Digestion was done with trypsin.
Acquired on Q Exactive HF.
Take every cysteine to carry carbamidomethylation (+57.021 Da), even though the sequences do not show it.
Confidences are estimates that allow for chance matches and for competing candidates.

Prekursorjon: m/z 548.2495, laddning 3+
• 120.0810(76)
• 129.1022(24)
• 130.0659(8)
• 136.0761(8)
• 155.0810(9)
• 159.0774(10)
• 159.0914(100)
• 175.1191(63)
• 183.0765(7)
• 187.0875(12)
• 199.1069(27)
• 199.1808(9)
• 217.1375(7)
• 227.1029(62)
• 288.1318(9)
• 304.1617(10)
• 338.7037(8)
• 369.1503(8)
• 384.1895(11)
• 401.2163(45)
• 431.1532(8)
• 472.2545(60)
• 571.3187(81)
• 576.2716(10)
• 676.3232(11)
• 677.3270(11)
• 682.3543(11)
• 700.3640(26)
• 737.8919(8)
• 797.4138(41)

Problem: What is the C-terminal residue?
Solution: Arginine (R)

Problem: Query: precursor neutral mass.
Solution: It is 1641.727 Da, since (m/z − 1.00728) × 3 gives that value.

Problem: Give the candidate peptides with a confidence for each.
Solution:
- EAWEDAGSPEVAPER, probability 99%

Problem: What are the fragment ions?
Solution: 159.0914 -> imm(W), 175.1191 -> y1, 183.0765 -> b2-H2O, 199.1069 -> PE-CO internal, 227.1029 -> PE internal, 304.1617 -> y2, 369.1503 -> b3-H2O, 384.1895 -> y3-NH3, 401.2163 -> y3, 431.1532 -> WED internal, 472.2545 -> y4, 571.3187 -> y5, 682.3543 -> y6-H2O, 700.3640 -> y6, 797.4138 -> y7

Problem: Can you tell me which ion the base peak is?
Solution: For m/z 159.0914, the assignment is imm(W): the immonium ion of tryptophan.

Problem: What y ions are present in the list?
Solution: y1, y2, y3, y4, y5, y6 and y7.